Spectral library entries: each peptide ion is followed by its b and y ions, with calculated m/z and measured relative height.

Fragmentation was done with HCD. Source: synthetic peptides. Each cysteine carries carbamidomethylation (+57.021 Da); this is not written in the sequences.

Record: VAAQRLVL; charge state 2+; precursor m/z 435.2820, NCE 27
132.102	11	y1
171.113	37	b2
231.170	4	y2
242.150	4	b3
263.658	2	b5^2+
320.200	9	b6^2+
350.229	2	y6^2+
369.735	1	b7^2+
385.748	2	y7^2+
500.355	6	y4
526.310	6	b5
628.414	16	y5
639.394	28	b6
699.451	100	y6
738.462	14	b7
770.488	68	y7

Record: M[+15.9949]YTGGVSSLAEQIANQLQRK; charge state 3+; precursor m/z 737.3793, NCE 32
147.113	8	y1
216.140	2	y3^2+
303.214	13	y2
311.106	70	b2
412.154	25	b3
431.272	10	y3
544.357	9	y4
549.823	3	y9^2+
614.344	3	y10^2+
649.862	9	y11^2+
672.415	4	y5
706.404	11	y12^2+
749.920	20	y13^2+
786.458	20	y6
793.436	49	y14^2+
842.971	15	y15^2+
857.495	52	y7
871.481	29	y16^2+
899.992	86	y17^2+
950.516	100	y18^2+
970.579	19	y8
1032.048	11	y19^2+
1098.638	16	y9
1227.680	19	y10
1298.718	17	y11

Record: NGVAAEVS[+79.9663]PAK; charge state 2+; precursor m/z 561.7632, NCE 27
147.113	9	y1
172.072	38	b2
271.140	61	b3
315.203	7	y3
342.177	8	b4
426.697	5	y8^2+
482.201	7	y4
581.269	5	y5
710.312	14	y6
781.349	36	y7
852.386	100	y8
951.455	9	y9

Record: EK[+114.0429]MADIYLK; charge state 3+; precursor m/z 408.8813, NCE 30
147.113	100	y1
260.197	79	y2
268.676	4	y4^2+
372.188	28	b2
423.260	87	y3
503.228	14	b3
536.344	32	y4
548.297	5	y8^2+
651.371	54	y5
689.292	14	b5
722.408	38	y6
802.376	3	b6
853.449	15	y7

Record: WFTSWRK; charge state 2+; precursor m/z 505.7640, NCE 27
147.113	1	y1
303.214	2	y2
334.155	16	b2
339.190	3	y5^2+
412.724	9	y6^2+
435.203	4	b3
489.293	4	y3
576.325	17	y4
677.373	100	y5
824.441	33	y6
864.415	2	b6

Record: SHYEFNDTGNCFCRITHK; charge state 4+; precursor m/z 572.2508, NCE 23
147.113	2	y1
225.098	6	b2
385.219	1	y3
388.162	4	b3
389.661	4	b6^2+
412.531	2	y9^3+
431.538	5	y10^3+
447.175	11	b7^2+
465.220	8	y11^3+
481.255	4	y7^2+
497.699	12	b8^2+
503.563	3	y12^3+
517.204	20	b4
541.577	2	y13^3+
561.271	12	y8^2+
618.292	16	y9^2+
646.803	100	y10^2+
664.273	17	b5
697.327	40	y11^2+
754.840	30	y12^2+
778.315	8	b6
811.862	5	y13^2+
893.342	11	b7

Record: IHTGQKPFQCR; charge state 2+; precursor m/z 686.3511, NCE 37
175.119	16	y1
251.150	100	b2
335.150	6	y2
352.198	12	b3
409.219	3	b4
510.756	3	y8^2+
519.280	3	b9^2+
561.280	10	y9^2+
610.277	3	y4
629.809	19	y10^2+
707.329	90	y5
835.424	20	y6
963.483	9	y7
1020.504	62	y8
1121.552	89	y9
1258.611	2	y10

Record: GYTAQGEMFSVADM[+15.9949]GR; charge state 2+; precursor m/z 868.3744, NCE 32
175.119	8	y1
221.092	38	b2
232.140	12	y2
322.140	64	b3
379.176	40	y3
393.177	17	b4
494.203	23	y4
521.235	7	b5
565.240	51	y5
578.257	4	b6
664.308	24	y6
672.290	7	y12^2+
707.299	4	b7
707.808	3	y13^2+
751.340	69	y7
838.340	2	b8
898.409	63	y8
1029.449	54	y9
1158.492	22	y10
1215.513	100	y11
1343.572	29	y12
1414.609	11	y13
1515.657	3	y14

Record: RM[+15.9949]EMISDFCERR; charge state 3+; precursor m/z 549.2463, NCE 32
166.114	36	y2^2+
175.119	14	y1
230.635	2	y3^2+
310.650	2	y4^2+
331.220	3	y2
384.185	100	y5^2+
433.186	4	b3
441.698	3	y6^2+
485.214	2	y7^2+
541.756	2	y8^2+
564.227	7	b4
607.276	4	y9^2+
620.293	2	y4
671.798	4	y10^2+
677.311	3	b5
736.310	3	b11^2+
745.315	7	y11^2+
764.343	1	b6
879.370	13	b7
1315.512	2	b10

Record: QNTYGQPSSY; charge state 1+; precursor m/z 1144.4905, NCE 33
182.081	5	y1
243.109	24	b2
269.113	15	y2
344.156	29	b3
356.145	10	y3
453.198	100	y4
507.220	6	b4
564.241	19	b5
581.257	18	y5
638.278	2	y6
692.300	15	b6
801.341	3	y7
902.389	2	y8

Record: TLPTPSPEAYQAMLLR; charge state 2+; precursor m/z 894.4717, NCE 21
215.139	2	b2
413.239	2	b4
596.313	3	y10^2+
688.356	23	y12^2+
738.879	1	y13^2+
787.406	100	y14^2+
843.948	1	y15^2+
894.487	53	y7
1191.619	4	y10
1375.704	12	y12
1476.752	1	y13
1573.804	3	y14

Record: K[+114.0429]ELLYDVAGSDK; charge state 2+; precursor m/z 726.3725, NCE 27
147.113	7	y1
262.140	5	y2
349.172	3	y3
372.188	36	b2
406.193	19	y4
477.230	25	y5
485.272	38	b3
576.299	21	y6
598.356	24	b4
691.326	27	y7
761.419	14	b5
854.389	72	y8
876.446	9	b6
967.473	67	y9
975.515	9	b7
1046.552	7	b8
1080.557	100	y10
1103.573	3	b9
1209.600	21	y11
1305.632	4	b11